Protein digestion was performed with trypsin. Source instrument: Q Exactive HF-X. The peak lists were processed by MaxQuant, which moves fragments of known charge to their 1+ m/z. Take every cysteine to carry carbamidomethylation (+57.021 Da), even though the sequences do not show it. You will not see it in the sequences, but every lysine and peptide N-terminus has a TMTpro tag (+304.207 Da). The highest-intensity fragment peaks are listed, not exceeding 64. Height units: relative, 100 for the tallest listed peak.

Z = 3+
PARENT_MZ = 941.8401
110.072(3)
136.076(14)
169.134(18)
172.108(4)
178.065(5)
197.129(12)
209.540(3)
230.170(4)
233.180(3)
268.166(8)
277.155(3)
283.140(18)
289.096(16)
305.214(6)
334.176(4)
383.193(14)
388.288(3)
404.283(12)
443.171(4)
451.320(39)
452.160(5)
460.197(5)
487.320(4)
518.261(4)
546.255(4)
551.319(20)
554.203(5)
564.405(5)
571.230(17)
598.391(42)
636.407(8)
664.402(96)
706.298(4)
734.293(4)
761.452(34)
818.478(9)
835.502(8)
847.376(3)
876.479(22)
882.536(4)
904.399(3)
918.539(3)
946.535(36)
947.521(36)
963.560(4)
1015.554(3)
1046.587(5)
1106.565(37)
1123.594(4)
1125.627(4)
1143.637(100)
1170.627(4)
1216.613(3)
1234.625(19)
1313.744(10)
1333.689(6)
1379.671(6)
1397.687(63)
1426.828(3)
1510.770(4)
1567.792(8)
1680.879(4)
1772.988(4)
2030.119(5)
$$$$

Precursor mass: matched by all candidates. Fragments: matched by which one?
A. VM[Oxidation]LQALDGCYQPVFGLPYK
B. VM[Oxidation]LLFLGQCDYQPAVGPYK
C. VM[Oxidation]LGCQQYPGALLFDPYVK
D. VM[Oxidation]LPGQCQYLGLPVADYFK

D fits best.

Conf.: 0.99
Assignments: [(136.076, "imm(Y)"), (169.134, "int(PV-CO)"), (197.129, "int(PV)"), (268.166, "int(LPG)"), (277.155, "int(YL)"), (283.140, "int(PGQ)"), (289.096, "int(QC)"), (305.214, "whole tag"), (334.176, "int(YLG)"), (383.193, "int(PVAD)"), (404.283, "b1"), (443.171, "int(PGQC)"), (451.320, "y1"), (452.160, "int(CQY)"), (487.320, "b2-CH4SO"), (546.255, "int(PVADY)"), (551.319, "b2"), (571.230, "int(PGQCQ)"), (598.391, "y2"), (636.407, "a3"), (664.402, "b3"), (734.293, "int(PGQCQY)"), (761.452, "b4"), (818.478, "b5"), (876.479, "y4"), (882.536, "b6-CH4SO"), (918.539, "a6"), (946.535, "b6"), (947.521, "y5"), (1046.587, "y6"), (1106.565, "b7"), (1125.627, "y7-H2O"), (1143.637, "y7"), (1170.627, "b8-CH4SO"), (1216.613, "b8-H2O"), (1234.625, "b8"), (1313.744, "y9"), (1333.689, "b9-CH4SO"), (1379.671, "b9-H2O"), (1397.687, "b9"), (1426.828, "y10"), (1510.770, "b10"), (1567.792, "b11"), (1680.879, "b12")]